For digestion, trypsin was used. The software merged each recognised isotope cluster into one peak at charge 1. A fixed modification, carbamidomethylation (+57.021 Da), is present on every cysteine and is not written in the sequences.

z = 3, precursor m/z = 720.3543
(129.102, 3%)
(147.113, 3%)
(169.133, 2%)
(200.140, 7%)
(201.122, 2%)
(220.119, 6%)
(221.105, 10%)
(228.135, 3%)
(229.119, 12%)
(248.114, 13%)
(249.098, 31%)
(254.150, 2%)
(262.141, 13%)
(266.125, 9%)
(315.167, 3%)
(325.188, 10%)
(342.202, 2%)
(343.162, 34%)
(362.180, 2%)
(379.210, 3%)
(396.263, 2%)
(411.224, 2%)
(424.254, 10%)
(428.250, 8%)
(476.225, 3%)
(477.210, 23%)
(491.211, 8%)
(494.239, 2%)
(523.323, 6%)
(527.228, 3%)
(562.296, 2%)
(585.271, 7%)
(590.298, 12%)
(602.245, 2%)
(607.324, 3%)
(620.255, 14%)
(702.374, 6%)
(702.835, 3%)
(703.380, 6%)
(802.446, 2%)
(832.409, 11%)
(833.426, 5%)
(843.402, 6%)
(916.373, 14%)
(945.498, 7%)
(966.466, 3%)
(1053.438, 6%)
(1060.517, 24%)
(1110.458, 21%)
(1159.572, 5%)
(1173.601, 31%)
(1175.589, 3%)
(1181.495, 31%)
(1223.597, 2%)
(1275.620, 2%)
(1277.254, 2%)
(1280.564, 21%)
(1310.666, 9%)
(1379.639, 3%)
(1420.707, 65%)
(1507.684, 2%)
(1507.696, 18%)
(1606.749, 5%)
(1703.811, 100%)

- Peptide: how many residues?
  Residues: 21.

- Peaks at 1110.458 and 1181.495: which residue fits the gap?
  Taking the difference yields 71.037, in agreement with alanine (A), residue mass 71.037.

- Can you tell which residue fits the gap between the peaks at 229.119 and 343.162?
  The match is asparagine (N): gap 114.043, residue mass 114.043.

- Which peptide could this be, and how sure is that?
  LDNIPVGAVVAGHSEDSGHER
Probability correct: 99%

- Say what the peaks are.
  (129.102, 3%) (?)
(147.113, 3%) (?)
(169.133, 2%) (?)
(200.140, 7%) (?)
(201.122, 2%) (a2)
(220.119, 6%) (?)
(221.105, 10%) (?)
(228.135, 3%) (internal-VGA)
(229.119, 12%) (b2)
(248.114, 13%) (?)
(249.098, 31%) (?)
(254.150, 2%) (internal-PVG)
(262.141, 13%) (?)
(266.125, 9%) (internal-AGH)
(315.167, 3%) (a3)
(325.188, 10%) (internal-NIP)
(342.202, 2%) (?)
(343.162, 34%) (b3)
(362.180, 2%) (?)
(379.210, 3%) (?)
(396.263, 2%) (?)
(411.224, 2%) (?)
(424.254, 10%) (internal-NIPV)
(428.250, 8%) (?)
(476.225, 3%) (?)
(477.210, 23%) (?)
(491.211, 8%) (?)
(494.239, 2%) (?)
(523.323, 6%) (internal-PVGAVV)
(527.228, 3%) (?)
(562.296, 2%) (?)
(585.271, 7%) (y5)
(590.298, 12%) (?)
(602.245, 2%) (?)
(607.324, 3%) (?)
(620.255, 14%) (?)
(702.374, 6%) (?)
(702.835, 3%) (?)
(703.380, 6%) (?)
(802.446, 2%) (?)
(832.409, 11%) (?)
(833.426, 5%) (?)
(843.402, 6%) (y17-H2O++)
(916.373, 14%) (y8)
(945.498, 7%) (?)
(966.466, 3%) (?)
(1053.438, 6%) (y9)
(1060.517, 24%) (?)
(1110.458, 21%) (y10)
(1159.572, 5%) (?)
(1173.601, 31%) (?)
(1175.589, 3%) (?)
(1181.495, 31%) (y11)
(1223.597, 2%) (?)
(1275.620, 2%) (?)
(1277.254, 2%) (?)
(1280.564, 21%) (y12)
(1310.666, 9%) (?)
(1379.639, 3%) (y13)
(1420.707, 65%) (?)
(1507.684, 2%) (y15)
(1507.696, 18%) (?)
(1606.749, 5%) (y16)
(1703.811, 100%) (y17)

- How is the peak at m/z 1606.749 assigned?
  At m/z 1606.749: y16, corresponding to the last 16 residues (VGAVVAGHSEDSGHER), charge 1+.

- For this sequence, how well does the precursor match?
  Against the calculated m/z of 720.3540, the error is +0.4 ppm.